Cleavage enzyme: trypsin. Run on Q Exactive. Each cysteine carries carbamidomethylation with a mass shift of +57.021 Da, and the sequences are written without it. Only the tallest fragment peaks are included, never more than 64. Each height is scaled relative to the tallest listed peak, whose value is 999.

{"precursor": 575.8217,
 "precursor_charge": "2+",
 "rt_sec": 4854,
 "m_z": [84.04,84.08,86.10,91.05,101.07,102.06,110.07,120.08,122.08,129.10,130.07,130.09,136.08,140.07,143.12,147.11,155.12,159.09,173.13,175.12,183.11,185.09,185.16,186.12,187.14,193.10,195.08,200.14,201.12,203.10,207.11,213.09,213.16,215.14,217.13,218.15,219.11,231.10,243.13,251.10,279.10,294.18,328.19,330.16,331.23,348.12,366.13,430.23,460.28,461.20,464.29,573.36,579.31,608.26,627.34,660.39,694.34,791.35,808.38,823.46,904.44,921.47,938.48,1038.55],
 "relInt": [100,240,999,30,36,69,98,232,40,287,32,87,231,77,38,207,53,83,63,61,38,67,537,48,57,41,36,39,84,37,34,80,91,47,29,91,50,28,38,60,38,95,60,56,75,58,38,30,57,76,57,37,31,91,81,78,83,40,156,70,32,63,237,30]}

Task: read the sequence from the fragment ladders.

The uncharged mass of the precursor at m/z 575.8217 (2+) is 1149.629 Da.

Starting from water plus a proton (19.018), the y series reads from the C-terminus:
y1 147.11: +128.09 = K
y2 218.15: +71.04 = A
y3 331.23: +113.08 = L/I
y4 460.28: +129.05 = E
y5 573.36: +113.08 = L/I
y6 660.39: +87.03 = S
y7 823.46: +163.07 = Y
y8 938.48: +115.02 = D
Step from the last y ion to MH+: 212.16 = maybe L/I + V; order not shown

With a proton (1.007) as the starting point, the b ladder from the N-terminus reads:
b2 213.16: +212.15 = maybe L/I + V; order not shown
b3 328.19: +115.03 = D

Partial sequence: [212.15 Da]DYSLELAK. I and L are not distinguished.

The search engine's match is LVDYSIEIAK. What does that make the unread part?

- LV: calculated 212.152, observed 212.15
Peptide mass: 1149.628 Da (calculated).

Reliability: confident, 99%
Interpreted peaks: {"y1": 147.11, "y2": 218.15, "y3": 331.23, "y4": 460.28, "y5": 573.36, "y6": 660.39, "y7": 823.46, "y8": 938.48, "b2": 213.16, "b3": 328.19, "y1-H2O": 129.10, "y1-NH3": 130.09, "y2-H2O": 200.14, "y2-NH3": 201.12, "a2": 185.16, "internal IE-CO": 215.14, "internal IE": 243.13, "internal YS": 251.10, "internal DY": 279.10, "internal SIE": 330.16, "internal DYS-H2O": 348.12, "internal DYS": 366.13, "E-H2O immonium": 84.04, "K-NH3 immonium": 84.08, "L/I immonium": 86.10, "E immonium": 102.06, "Y immonium": 136.08}